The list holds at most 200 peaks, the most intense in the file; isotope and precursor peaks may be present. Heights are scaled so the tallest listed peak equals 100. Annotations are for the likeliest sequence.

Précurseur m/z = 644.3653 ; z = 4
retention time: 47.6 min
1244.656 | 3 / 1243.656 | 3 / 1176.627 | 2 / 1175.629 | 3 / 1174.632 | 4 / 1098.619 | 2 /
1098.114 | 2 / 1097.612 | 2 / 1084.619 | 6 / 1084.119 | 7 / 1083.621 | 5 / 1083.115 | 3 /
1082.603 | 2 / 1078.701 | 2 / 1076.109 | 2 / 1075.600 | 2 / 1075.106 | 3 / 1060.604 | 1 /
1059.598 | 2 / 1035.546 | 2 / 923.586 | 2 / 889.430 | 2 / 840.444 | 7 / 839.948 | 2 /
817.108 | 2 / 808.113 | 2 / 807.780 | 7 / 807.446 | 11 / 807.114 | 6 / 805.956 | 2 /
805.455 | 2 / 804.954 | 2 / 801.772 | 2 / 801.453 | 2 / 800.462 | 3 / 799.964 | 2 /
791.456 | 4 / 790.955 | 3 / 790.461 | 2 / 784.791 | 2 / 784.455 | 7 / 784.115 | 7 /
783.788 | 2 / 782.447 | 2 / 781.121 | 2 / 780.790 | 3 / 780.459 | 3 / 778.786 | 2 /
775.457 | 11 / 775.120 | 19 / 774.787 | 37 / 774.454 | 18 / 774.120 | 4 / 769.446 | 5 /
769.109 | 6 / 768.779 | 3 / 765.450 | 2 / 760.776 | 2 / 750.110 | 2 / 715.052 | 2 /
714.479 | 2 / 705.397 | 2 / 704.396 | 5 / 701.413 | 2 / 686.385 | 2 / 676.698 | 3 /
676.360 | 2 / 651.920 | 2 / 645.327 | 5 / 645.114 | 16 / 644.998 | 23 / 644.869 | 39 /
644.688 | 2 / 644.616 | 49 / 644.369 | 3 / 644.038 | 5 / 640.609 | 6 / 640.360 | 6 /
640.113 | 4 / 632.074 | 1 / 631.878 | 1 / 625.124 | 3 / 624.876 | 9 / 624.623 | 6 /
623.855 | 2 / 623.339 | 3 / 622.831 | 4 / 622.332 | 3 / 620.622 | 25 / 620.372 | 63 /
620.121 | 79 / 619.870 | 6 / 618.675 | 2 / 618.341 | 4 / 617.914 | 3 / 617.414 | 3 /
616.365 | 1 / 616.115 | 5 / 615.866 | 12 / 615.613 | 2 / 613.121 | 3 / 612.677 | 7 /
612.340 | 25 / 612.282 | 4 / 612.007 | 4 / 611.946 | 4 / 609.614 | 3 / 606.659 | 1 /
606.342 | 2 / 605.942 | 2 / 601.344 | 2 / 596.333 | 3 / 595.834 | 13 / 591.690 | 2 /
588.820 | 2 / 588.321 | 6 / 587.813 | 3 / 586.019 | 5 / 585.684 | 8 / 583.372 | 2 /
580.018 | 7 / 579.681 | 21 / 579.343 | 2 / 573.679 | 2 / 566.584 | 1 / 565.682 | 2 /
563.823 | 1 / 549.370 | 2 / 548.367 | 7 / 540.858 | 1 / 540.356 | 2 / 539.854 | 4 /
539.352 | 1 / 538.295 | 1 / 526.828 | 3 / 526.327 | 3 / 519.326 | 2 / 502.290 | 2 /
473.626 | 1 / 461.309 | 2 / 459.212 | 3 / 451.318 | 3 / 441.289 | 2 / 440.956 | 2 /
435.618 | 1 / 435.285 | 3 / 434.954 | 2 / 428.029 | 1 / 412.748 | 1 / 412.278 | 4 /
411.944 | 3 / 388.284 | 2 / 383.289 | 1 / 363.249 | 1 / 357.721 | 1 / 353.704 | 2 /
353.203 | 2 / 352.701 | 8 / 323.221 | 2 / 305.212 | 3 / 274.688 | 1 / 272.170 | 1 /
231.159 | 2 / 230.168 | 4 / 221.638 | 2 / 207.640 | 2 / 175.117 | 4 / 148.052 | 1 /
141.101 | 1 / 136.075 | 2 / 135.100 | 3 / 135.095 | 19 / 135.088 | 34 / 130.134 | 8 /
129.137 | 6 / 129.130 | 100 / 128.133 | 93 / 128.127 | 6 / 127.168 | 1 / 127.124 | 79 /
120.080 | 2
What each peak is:
127.124  reporter
128.127  reporter
128.133  reporter
129.130  reporter
129.137  reporter
130.134  reporter
231.159  b1²⁺
274.688  y2²⁺
305.212  intact tag
352.701  b4²⁺
353.203  b4²⁺ iso1
411.944  y5³⁺
412.278  y5³⁺ iso1
451.318  y1
461.309  b1
548.367  y2
549.370  y2 iso1
587.813  b8²⁺
617.414  y5²⁺
617.914  y5²⁺ iso1
619.870  prec-H3PO4⁴⁺
622.332  b9-H3PO4²⁺
622.831  b9-H3PO4²⁺ iso1
640.113  prec-NH3⁴⁺
640.360  prec-NH3⁴⁺ iso1
640.609  prec-NH3⁴⁺ iso2
651.920  y6-H3PO4²⁺
676.360  b12³⁺
676.698  b12³⁺ iso1
686.385  b4-H2O
704.396  b4
705.397  b4 iso1
800.462  b5-NH3
1059.598  b7
1060.604  b7 iso1
1174.632  b8
1175.629  b8 iso1
1176.627  b8 iso2
1243.656  b9-H3PO4
1244.656  b9-H3PO4 iso1
Putative peptide: [+304.2071]-RAGDLLEDS[+79.9663]PK[+304.2071]RPK[+304.2071]
Est. probability: 90%
PTMs: a TMTpro tag on the N-terminus, phosphorylation on S9, a TMTpro tag on K11 and a TMTpro tag on K14
Chemical formula: C91[13C]21H192N25[15N]6O34P
Intensity explained: 32%
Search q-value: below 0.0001

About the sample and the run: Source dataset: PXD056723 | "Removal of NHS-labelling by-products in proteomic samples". The study's record names Homo sapiens and Bos taurus. Conditions of this sample: strain: Expi293; material: cell line tryptic peptides; treatment: pooled quench conditions; extract: phosphopeptide enriched (Zr IMAC); pooled channels: Tris, hydroxylamine, methylamine quench. Protein cleavage by trypsin. Instrument = Orbitrap Ascend; fragmentation = HCD.